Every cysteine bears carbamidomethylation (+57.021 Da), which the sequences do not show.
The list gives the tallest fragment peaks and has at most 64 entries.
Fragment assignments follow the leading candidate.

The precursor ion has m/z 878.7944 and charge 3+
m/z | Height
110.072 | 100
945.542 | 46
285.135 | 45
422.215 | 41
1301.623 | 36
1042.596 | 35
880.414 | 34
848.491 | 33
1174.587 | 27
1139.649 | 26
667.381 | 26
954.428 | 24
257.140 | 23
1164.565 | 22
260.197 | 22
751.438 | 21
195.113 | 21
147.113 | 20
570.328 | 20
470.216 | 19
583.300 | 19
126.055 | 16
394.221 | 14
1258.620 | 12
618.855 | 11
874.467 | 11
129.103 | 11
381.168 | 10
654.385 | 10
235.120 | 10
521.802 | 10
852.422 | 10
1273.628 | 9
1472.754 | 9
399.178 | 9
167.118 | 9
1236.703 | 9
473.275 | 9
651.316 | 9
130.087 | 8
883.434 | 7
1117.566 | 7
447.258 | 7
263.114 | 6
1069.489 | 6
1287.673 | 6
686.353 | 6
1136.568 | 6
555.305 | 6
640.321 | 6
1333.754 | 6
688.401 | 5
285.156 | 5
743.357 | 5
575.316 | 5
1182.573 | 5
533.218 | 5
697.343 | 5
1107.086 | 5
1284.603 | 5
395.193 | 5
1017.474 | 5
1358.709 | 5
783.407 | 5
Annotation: 147.113 [y1 +K] | 260.197 [y2 +L] | 654.385 [y6] | 751.438 [y7 +P] | 848.491 [y8 +P] | 945.542 [y9 +P] | 473.275 [y9++] | 1042.596 [y10 +P] | 521.802 [y10++] | 1139.649 [y11 +P] | 570.328 [y11++] | 1236.703 [y12 +P] | 618.855 [y12++] | 1333.754 [y13 +P] | 667.381 [y13++] | 1107.086 [y21++] | 285.156 [b3 +(carb)-GAL] | 422.215 [b4 +H] | 954.428 [b9] | 1164.565 [b11 +PL] | 1301.623 [b12 +H] | 651.316 [b12++] | 129.103 [y1-H2O] | 130.087 [y1-NH3] | 394.221 [a4] | 1136.568 [a11] | 1273.628 [a12] | 167.118 [PP-CO internal] | 195.113 [PP internal] | 235.120 [HP internal] | 395.193 [PPAE internal] | 533.218 [PGCFA internal] | 110.072 [H immonium]
Interpretation: (carb)-GALHPGCFAPLHPPPPPPPPPAELK - 99%
Calculated monoisotopic mass: 2633.3577 Da; Precursor mass error: +1.4 ppm; Explained intensity: 65%; Backbone bonds with an ion: 14 of 24; Protein match: CCAAT/enhancer-binding protein beta (CEBPB, P17676)

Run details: The analysed material came from Homo sapiens. Experimental condition: clinical group: histologically normal; time: adult; material: monocytes; extract: basic reversed-phase peptide fractionation; method: basic reversed-phase fractionation, LTQ Orbitrap Velos; fraction: 16. Protease for the digest: trypsin. Fragmentation was done with HCD.